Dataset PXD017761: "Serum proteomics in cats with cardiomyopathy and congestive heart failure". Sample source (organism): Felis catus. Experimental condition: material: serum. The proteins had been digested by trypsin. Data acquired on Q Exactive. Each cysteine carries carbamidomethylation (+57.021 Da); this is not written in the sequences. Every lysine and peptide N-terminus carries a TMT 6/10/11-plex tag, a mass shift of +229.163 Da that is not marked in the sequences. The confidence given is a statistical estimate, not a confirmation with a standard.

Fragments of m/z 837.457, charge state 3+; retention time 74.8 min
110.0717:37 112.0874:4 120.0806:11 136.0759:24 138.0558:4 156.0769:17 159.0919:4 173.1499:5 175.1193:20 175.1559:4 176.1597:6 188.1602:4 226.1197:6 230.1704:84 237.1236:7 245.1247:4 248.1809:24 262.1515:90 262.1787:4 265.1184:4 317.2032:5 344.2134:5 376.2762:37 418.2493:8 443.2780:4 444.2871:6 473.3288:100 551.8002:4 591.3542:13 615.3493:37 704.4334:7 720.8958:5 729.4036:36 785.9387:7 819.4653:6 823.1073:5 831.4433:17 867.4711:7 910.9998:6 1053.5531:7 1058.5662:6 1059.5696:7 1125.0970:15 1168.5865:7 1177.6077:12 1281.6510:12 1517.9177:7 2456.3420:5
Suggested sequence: STPQKNDIDIYSLTVDSR (confidence 99%)
Modifications: only the fixed ones; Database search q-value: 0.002; Source protein: Inter-alpha-trypsin inhibitor heavy chain 4 (ITIH4, A0ABI7XZM6); Residues: 81-98; Taxon: Felis catus; Peptide ends: one end was not made by the enzyme; Residues the ladder does not order: P3-D7, L13-D16
Peak identities:
* 112.0874 = imm R-NH3
* 136.0759 = imm Y
* 175.1193 = y1
* 226.1197 = internal PQ
* 230.1704 = intact tag
* 245.1247 = y2-NH3
* 262.1515 = y2
* 317.2032 = b1
* 418.2493 = b2
* 615.3493 = b7^2+
* 720.8958 = b9-NH3^2+
* 729.4036 = b9^2+
* 785.9387 = b10^2+
* 831.4433 = p-H2O^3+
* 867.4711 = b11^2+
* 910.9998 = b12^2+
* 1053.5531 = y9
* 1125.0970 = b16^2+
* 1168.5865 = y10
* 1281.6510 = y11